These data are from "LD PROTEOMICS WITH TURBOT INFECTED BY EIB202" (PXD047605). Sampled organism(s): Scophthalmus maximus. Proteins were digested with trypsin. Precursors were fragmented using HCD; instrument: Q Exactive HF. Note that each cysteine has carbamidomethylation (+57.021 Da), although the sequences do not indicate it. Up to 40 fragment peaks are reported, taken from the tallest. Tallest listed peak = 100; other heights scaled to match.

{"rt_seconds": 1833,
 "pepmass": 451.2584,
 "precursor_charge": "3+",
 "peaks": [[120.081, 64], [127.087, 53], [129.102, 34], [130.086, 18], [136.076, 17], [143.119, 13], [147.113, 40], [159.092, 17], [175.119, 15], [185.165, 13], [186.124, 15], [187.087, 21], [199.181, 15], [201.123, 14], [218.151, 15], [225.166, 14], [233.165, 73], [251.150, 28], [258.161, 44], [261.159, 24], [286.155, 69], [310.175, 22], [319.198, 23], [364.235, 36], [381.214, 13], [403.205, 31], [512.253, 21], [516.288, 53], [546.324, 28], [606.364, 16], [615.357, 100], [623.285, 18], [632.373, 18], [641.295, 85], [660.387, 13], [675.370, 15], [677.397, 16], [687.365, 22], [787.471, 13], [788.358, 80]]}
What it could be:
  IHLLEAENLTAK	0.99
Intensity explained: 23%; Measured neutral mass: 1350.753 Da
Annotated peaks: 147.113 -> y1, 218.151 -> y2, 319.198 -> y3, 546.324 -> y5, 675.370 -> y6, 251.150 -> b2, 364.235 -> b3, 606.364 -> b5, 677.397 -> b6, 129.102 -> y1-18, 130.086 -> y1-17, 201.123 -> y2-17